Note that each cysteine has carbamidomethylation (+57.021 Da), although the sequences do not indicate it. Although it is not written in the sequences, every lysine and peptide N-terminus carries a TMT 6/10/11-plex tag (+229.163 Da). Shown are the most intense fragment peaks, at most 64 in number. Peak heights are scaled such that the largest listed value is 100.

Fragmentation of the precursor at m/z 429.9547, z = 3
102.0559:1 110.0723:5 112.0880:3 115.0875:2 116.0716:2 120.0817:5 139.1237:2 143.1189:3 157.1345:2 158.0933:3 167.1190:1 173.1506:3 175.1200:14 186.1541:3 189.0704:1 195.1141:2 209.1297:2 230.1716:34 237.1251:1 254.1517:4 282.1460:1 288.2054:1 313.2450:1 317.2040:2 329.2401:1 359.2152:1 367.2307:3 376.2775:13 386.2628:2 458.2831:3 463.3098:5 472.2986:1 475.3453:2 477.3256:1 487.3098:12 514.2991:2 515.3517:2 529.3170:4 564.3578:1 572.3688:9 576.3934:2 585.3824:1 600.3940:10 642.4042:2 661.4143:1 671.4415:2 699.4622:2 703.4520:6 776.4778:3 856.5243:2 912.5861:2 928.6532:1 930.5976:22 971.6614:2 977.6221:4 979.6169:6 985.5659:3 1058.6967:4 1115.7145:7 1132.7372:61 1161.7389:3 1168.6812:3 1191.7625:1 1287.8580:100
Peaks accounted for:
y1	376.28
y7	971.66
b1	317.20
b3	487.31
b4	600.39
b5	699.46
b7	912.59
y2-NH3	515.35
y3-NH3	572.37
y4-NH3	671.44
prec	1287.86
imm R-NH3	112.09
tag ion	230.17
Likeliest peptide: SLGLVGRK (90%)
PTMs: only the fixed ones | Elemental formula: C52[13C]8H108N14[15N]2O14 | Calculated mass: 1286.8440 Da | Mass error: -1.3 ppm | From protein: Large ribosomal subunit protein uL3 (rplC, Q0K619) | Residues: 2-9 | Taxon: Cupriavidus necator | Order not shown by the fragments: L2-G3, G6-R7

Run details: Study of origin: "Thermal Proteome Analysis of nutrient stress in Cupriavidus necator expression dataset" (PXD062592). Sample from Cupriavidus necator H16. Proteins were cut into peptides with trypsin. The data come from Q Exactive. Where isotope peaks gave a fragment's charge, it was converted to its singly charged m/z.